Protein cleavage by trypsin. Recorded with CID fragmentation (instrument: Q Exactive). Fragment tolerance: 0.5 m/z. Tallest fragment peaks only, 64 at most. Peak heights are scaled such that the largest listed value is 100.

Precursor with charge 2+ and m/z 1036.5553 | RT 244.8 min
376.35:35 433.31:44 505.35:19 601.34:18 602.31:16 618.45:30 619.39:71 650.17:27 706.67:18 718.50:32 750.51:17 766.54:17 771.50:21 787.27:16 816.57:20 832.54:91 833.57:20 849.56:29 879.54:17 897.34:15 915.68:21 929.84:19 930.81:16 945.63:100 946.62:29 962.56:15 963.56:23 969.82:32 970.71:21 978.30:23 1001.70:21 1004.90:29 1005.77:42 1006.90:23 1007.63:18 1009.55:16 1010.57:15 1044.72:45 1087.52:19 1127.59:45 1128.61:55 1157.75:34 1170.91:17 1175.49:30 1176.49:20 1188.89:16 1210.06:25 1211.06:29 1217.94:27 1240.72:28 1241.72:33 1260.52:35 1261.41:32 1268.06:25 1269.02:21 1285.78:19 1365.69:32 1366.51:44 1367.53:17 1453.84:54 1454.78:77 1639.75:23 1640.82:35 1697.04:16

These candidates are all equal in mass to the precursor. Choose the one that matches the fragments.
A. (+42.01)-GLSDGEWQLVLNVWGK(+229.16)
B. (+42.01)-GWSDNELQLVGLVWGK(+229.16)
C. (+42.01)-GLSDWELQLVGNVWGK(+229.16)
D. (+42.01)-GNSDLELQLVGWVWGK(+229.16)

The answer is (+42.01)-GLSDGEWQLVLNVWGK(+229.16), option A. In terms of matched b and y ions, the counts are 18 for A, 9 for B, 11 for C and 9 for D.

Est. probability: 0.99
Peak annotations: 376.35: y1, 433.31: y2, 601.34: b6, 619.39: y3, 718.50: y4, 787.27: b7, 832.54: y5, 833.57: y5 isotope, 897.34: b8-18, 945.63: y6, 946.62: y6 isotope, 1044.72: y7, 1127.59: b10, 1157.75: y8, 1240.72: b11, 1285.78: y9, 1453.84: b13, 1639.75: b14